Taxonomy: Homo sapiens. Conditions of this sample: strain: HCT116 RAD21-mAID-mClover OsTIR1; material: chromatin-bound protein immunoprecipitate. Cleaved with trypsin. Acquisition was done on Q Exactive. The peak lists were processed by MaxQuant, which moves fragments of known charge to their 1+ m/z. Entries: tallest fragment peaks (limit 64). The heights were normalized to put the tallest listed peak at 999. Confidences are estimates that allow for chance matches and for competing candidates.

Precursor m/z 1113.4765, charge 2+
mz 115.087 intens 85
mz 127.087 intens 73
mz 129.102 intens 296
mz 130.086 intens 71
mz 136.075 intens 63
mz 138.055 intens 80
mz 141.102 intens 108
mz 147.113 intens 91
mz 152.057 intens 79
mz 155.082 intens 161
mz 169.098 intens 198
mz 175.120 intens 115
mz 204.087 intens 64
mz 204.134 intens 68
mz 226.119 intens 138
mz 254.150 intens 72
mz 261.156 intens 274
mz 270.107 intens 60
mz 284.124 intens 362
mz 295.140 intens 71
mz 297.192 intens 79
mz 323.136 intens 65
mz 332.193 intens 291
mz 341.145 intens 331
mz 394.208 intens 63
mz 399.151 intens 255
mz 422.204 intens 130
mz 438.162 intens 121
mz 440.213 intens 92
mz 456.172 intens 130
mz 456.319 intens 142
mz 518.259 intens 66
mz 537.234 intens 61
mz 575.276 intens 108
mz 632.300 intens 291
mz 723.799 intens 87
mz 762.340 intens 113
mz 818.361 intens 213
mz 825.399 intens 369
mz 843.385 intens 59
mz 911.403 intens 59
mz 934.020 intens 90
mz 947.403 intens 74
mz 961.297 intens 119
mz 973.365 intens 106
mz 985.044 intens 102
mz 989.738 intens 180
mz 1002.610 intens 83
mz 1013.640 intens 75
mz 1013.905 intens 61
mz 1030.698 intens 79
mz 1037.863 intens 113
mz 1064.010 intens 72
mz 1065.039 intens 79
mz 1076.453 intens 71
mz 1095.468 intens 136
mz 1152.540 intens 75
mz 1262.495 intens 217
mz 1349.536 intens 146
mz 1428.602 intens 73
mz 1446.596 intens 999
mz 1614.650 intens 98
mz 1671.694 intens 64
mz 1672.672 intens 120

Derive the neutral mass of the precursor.
Using (m/z − 1.00728) × 2, the mass is 2224.938 Da.

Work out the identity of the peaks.
147.113,y_1 +K
204.134,y_2 +G
261.156,y_3 +G
332.193,y_4 +A
518.259,y_6 +GE
575.276,y_7 +G
632.300,y_8 +G
818.361,y_10 +GE
947.403,y_11 +E
1076.453,y_12 +E
1262.495,y_14 +GE
1349.536,y_15 +S
1446.596,y_16 +P
723.799,y_16(2+)
1671.694,y_19 +GPA
254.150,b_3 +VGP
440.213,b_5 +AD
130.086,y_1-NH3
1428.602,y_16-H2O
422.204,b_5-H2O
537.234,b_6-H2O
762.340,b_9-H2O
129.102,a_2
127.087,int. GP-CO
141.102,int. PA-CO
155.082,int. GP
169.098,int. PA
226.119,int. GPA
270.107,int. DGP
284.124,int. PAD
341.145,int. GPAD
399.151,int. PADD
456.172,int. PADDG

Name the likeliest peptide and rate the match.
VGPADDGPAPSGEEEGEGGGEAGGK
Probability: 99%

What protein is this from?
General transcription factor 3C polypeptide 4 (GTF3C4, Q9UKN8), residues 9 to 33.

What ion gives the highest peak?
At m/z 1446.596 the ion is y_16, which denotes the last 16 residues (PSGEEEGEGGGEAGGK), charge 1+.

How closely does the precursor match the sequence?
The calculated m/z equals 1113.4751; accordingly, the error equals +1.3 ppm.